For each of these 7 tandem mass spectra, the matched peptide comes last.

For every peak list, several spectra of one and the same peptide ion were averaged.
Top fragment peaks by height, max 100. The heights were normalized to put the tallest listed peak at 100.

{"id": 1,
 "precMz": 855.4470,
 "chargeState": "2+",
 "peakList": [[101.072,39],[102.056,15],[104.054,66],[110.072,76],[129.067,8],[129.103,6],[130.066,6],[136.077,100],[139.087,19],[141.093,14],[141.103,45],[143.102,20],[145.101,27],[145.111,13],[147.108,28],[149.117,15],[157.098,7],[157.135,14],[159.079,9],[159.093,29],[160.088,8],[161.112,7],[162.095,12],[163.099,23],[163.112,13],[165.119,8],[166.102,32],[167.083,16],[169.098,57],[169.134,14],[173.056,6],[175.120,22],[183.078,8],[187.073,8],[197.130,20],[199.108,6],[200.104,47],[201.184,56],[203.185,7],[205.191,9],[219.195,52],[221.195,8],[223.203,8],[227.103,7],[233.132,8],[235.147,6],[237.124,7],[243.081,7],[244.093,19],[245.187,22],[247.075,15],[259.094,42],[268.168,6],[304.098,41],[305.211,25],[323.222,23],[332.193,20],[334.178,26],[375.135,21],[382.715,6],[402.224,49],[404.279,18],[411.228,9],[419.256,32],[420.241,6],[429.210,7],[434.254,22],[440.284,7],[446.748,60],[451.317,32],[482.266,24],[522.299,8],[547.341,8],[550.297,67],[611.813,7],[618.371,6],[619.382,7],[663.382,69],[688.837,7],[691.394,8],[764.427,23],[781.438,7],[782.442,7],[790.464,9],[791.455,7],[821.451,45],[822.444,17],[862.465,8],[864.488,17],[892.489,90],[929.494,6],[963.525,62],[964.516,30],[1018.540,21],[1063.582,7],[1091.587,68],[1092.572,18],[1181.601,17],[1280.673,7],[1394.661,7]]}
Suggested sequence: (+304.21)-NMITGAAQMDGAIL
Confidence: 0.99
Competing matches: none
Elemental formula: C65[13C]7H124N19[15N]O23S2 | Share of listed intensity explained: 38%
Fragment annotation: 101.07 imm. Q, 104.05 imm. M, 200.10 internal GAA, 244.09 internal DGA, 245.19 y2+, 304.10 internal MDG, 305.21 intact tag, 375.14 internal QMD, 419.26 b1+, 522.30 a2+, 550.30 b2+, 663.38 b3+, 764.43 b4+, 821.45 b5+, 822.44 b5+ isotope, 864.49 a6+, 892.49 b6+, 963.53 b7+, 964.52 b7+ isotope, 1063.58 a8+, 1091.59 b8+, 1092.57 b8+ isotope

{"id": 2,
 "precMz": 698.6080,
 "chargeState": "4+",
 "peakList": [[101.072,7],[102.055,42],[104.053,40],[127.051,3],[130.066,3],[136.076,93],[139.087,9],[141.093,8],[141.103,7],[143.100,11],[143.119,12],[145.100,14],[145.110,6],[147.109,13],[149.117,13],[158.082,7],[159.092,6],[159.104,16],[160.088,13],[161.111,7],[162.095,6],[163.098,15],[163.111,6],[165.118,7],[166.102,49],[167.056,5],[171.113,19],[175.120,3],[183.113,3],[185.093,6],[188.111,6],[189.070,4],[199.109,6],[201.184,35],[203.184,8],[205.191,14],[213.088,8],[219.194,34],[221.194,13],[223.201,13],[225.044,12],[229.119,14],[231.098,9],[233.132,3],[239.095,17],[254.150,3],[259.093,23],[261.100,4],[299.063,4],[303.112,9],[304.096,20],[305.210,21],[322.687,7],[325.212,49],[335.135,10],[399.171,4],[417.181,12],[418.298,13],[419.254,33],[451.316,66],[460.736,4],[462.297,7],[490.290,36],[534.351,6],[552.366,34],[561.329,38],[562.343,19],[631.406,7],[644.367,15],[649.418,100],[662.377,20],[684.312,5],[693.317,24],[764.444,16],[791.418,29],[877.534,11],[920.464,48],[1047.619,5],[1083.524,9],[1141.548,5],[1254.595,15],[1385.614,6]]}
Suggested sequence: (+304.21)-NAATEEYGNMIDMGILDPTK(+304.21)
Confidence: 0.99
Competing matches: none
Elemental formula: C106[13C]14H195N29[15N]2O40S2 | Share of listed intensity explained: 65% | Protein match: Chaperonin GroEL (groEL, P0A6F5)
Fragment annotation: 102.06 imm. E, 104.05 imm. M, 136.08 imm. Y, 143.12 internal GI-CO, 171.11 internal GI, 185.09 internal DP-CO, 189.07 internal MG, 199.11 internal PT, 213.09 internal DP, 229.12 internal ID, 231.10 internal TE, 259.09 internal EE, 303.11 internal GNM, 304.10 internal DMG, 305.21 intact tag, 325.21 y3++, 335.14 internal YGN, 417.18 internal IDMG, 419.25 b1+, 451.32 y1+, 462.30 a2+, 490.29 b2+, 534.35 y2-H2O+, 552.37 y2+, 561.33 b3+, 631.41 y3-H2O+, 644.37 b4-H2O+, 649.42 y3+, 662.38 b4+, 764.44 y4+, 791.42 b5+, 877.53 y5+, 920.46 b6+, 1047.62 y7+, 1083.52 b7+, 1254.60 b9+, 1385.61 b10+

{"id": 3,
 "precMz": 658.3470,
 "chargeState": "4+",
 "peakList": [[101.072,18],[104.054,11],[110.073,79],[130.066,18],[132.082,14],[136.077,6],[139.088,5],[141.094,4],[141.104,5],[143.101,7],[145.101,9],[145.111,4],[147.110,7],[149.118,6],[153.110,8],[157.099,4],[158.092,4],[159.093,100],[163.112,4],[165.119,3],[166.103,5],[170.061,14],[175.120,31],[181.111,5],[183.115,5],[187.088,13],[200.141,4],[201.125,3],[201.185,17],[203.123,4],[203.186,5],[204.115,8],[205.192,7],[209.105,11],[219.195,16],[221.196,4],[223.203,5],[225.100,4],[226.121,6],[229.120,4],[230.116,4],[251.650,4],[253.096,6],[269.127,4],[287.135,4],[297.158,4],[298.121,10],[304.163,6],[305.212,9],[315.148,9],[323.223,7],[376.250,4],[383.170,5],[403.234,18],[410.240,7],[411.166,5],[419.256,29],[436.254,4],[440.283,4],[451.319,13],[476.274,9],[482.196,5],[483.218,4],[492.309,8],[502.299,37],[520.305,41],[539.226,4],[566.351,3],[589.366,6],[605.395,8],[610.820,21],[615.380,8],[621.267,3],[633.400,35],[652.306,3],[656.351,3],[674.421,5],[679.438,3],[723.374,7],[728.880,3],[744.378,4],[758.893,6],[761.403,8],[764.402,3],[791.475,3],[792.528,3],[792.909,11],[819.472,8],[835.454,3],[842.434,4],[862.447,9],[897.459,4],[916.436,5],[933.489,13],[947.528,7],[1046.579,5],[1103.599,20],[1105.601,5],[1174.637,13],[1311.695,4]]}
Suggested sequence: (+304.21)-NTLWQVGTDHAGIATQMVVER
Confidence: 0.99
Competing matches: none
Elemental formula: C107[13C]7H184N33[15N]O35S | Share of listed intensity explained: 63% | Protein match: Valine--tRNA ligase (valS, P07118)
Fragment annotation: 101.07 imm. Q, 104.05 imm. M, 110.07 imm. H, 157.10 internal VG, 158.09 y1-NH3+, 159.09 imm. W, 175.12 y1+, 181.11 internal HA-CO, 201.13 internal VE-CO, 209.11 internal HA, 225.10 internal DH-CO, 229.12 internal VE, 230.12 internal TQ, 251.65 y4++, 253.10 internal DH, 287.14 y2-NH3+, 304.16 y2+, 305.21 intact tag, 315.15 internal WQ, 403.23 y3+, 411.17 internal GTDH, 419.26 b1+, 492.31 a2+, 502.30 y4+, 520.31 b2+, 605.40 a3+, 615.38 b3-H2O+, 633.40 b3+, 656.35 y12++, 728.88 b10++, 744.38 y6-NH3+, 761.40 y6+, 764.40 b11++, 791.48 a4+, 792.91 b12++, 819.47 b4+, 842.43 y16++, 862.45 y7+, 897.46 y17-H2O++, 933.49 y8+, 947.53 b5+, 1046.58 b6+, 1103.60 b7+, 1174.64 y11+, 1311.70 y12+

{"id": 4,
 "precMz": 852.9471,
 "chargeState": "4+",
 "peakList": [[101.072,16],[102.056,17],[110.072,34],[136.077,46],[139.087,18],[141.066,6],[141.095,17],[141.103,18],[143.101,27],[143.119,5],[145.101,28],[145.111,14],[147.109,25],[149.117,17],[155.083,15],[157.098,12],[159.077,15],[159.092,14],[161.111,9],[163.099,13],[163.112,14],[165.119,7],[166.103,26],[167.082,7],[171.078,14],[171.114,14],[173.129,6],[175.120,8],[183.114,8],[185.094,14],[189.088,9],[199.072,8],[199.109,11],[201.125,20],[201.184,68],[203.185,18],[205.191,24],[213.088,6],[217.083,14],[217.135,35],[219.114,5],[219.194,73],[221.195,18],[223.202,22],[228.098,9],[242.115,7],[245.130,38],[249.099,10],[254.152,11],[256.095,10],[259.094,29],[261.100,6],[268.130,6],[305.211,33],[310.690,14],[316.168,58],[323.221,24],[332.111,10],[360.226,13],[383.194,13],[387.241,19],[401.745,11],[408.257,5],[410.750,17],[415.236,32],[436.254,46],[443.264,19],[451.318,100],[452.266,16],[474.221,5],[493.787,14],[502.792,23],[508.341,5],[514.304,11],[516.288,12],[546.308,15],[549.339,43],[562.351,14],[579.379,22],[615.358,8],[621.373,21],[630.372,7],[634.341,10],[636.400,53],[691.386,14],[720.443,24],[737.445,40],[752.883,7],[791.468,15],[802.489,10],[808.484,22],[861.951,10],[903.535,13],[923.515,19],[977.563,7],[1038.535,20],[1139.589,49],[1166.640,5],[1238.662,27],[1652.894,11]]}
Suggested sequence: (+304.21)-MIAVTTTSGTGSEVTP(+15.99)FAVVTDDATGQK(+304.21)
Confidence: 0.90
Competing matches: none
Elemental formula: C132[13C]14H242N36[15N]2O52S | Share of listed intensity explained: 31% | Protein match: Bifunctional aldehyde-alcohol dehydrogenase AdhE (adhE, P0A9Q7)
Fragment annotation: 101.07 imm. Q, 102.06 imm. E, 305.21 intact tag, 332.11 internal TDD, 360.23 y4-H2O++, 408.26 a1+, 436.25 b1+, 451.32 y1+, 549.34 b2+, 562.35 y2-NH3+, 579.38 y2+, 636.40 y3+, 737.45 y4+, 791.47 y5-NH3+, 802.49 b5-H2O+, 808.48 y5+, 903.54 b6-H2O+, 923.52 y6+, 1038.54 y7+, 1139.59 y8+, 1166.64 b9+, 1238.66 y9+

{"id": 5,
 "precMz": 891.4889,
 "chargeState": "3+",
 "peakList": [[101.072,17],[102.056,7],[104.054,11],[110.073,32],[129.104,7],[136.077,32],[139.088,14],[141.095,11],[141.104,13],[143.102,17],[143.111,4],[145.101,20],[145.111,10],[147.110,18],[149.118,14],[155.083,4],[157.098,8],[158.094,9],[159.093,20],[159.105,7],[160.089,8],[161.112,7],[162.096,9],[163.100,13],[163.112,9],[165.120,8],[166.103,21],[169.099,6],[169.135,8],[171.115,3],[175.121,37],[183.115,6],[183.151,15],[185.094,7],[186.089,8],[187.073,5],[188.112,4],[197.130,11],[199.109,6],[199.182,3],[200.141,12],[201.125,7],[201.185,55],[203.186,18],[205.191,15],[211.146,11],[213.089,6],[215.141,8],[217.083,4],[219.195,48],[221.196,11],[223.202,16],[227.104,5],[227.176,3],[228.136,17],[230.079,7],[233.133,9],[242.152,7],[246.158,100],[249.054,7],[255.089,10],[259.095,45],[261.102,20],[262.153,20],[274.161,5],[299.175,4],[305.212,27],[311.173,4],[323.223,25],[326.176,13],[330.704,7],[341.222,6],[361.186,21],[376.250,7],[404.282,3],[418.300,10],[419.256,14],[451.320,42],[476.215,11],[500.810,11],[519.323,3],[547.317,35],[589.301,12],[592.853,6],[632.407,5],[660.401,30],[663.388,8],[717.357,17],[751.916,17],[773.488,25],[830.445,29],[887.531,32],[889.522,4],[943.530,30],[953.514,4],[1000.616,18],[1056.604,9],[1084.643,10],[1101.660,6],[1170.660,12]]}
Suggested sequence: (+304.21)-NQILNLTTDNANILLQIDN(+0.98)AR
Confidence: 0.99
Competing matches: none
Elemental formula: C107[13C]7H194N33[15N]O39 | Share of listed intensity explained: 36%
Fragment annotation: 101.07 imm. Q, 158.09 y1-NH3+, 175.12 y1+, 246.16 y2+, 299.18 internal ANI, 305.21 intact tag, 341.22 internal ILN, 361.19 y3+, 419.26 b1+, 476.22 y4+, 519.32 a2+, 547.32 b2+, 589.30 y5+, 632.41 a3+, 660.40 b3+, 717.36 y6+, 773.49 b4+, 830.45 y7+, 887.53 b5+, 943.53 y8+, 1000.62 b6+, 1056.60 y9+, 1084.64 b7-NH3+, 1101.66 b7+, 1170.66 y10+

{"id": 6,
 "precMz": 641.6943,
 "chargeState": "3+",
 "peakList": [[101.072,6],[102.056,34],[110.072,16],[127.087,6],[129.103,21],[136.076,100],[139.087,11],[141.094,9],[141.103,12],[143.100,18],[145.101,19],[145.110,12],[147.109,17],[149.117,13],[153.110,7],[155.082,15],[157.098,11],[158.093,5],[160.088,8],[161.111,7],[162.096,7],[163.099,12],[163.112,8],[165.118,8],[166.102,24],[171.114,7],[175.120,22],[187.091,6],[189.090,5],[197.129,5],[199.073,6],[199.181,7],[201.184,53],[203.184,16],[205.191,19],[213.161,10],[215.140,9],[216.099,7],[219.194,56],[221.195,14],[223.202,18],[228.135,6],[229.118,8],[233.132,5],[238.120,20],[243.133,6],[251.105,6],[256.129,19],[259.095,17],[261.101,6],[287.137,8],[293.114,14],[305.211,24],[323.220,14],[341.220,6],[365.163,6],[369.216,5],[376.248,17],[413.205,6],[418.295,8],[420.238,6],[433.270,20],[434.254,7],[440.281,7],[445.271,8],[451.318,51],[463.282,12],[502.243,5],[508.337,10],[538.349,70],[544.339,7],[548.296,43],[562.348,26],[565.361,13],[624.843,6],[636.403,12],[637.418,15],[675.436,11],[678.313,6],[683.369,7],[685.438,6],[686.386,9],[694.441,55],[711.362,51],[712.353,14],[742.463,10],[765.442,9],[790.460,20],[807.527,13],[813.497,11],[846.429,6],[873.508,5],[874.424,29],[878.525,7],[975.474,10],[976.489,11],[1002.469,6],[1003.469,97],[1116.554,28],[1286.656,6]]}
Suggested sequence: (+304.21)-QDYYEILGVSK(+304.21)
Confidence: 0.99
Competing matches: none
Elemental formula: C74[13C]14H139N19[15N]2O26 | Share of listed intensity explained: 43% | Protein match: Chaperone protein DnaJ (dnaJ, P08622)
Fragment annotation: 101.07 imm. Q, 102.06 imm. E, 136.08 imm. Y, 305.21 intact tag, 433.27 b1+, 451.32 y1+, 538.35 y2+, 548.30 b2+, 637.42 y3+, 683.37 a3+, 694.44 y4+, 711.36 b3+, 712.35 b3+ isotope, 807.53 y5+, 846.43 a4+, 874.42 b4+, 975.47 a5+, 976.49 a5+ isotope, 1003.47 b5+, 1116.55 b6+, 1286.66 b8+

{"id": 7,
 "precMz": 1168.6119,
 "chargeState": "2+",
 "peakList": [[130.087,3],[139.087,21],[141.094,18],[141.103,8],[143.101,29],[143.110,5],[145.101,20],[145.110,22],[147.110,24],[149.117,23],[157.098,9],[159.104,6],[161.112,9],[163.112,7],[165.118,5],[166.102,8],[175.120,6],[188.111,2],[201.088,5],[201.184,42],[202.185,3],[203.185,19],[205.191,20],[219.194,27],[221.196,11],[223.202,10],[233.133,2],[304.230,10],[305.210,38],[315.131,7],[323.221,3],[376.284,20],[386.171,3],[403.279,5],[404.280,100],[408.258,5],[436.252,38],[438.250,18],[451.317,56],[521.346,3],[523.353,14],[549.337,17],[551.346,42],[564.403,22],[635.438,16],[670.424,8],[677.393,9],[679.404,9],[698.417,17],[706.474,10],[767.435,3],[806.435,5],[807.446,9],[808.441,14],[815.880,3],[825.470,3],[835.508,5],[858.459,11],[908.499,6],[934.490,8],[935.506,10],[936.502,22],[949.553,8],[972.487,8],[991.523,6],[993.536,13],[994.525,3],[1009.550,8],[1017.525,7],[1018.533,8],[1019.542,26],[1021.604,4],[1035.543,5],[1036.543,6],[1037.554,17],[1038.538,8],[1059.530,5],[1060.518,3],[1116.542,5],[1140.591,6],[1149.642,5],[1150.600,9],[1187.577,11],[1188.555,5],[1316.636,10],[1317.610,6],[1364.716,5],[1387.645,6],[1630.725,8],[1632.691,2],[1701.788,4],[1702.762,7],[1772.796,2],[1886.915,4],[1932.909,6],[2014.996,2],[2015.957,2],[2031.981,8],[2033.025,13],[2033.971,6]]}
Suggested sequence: (+304.21)-VFFC(+57.02)NSGAEANEAALK(+304.21)
Confidence: 0.99
Competing matches: none
Elemental formula: C89[13C]14H162N26[15N]2O31S | Share of listed intensity explained: 38% | Protein match: Succinylornithine transaminase (astC, P77581)
Fragment annotation: 305.21 intact tag, 315.13 internal EAN, 376.28 a1+, 386.17 internal AEAN, 404.28 b1+, 451.32 y1+, 523.35 a2+, 551.35 b2+, 564.40 y2+, 635.44 y3+, 670.42 a3+, 698.42 b3+, 706.47 y4+, 835.51 y5+, 858.46 b4+, 949.55 y6+, 972.49 b5+, 1059.53 b6+, 1060.52 b6+ isotope, 1116.54 b7+, 1149.64 y8+, 1187.58 b8+, 1316.64 b9+, 1364.72 y11+, 1387.65 b10+, 1630.73 b12+, 1701.79 b13+, 1772.80 b14+, 1932.91 y15+

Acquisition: Source organism: Escherichia coli. The peptide ions were fragmented by HCD.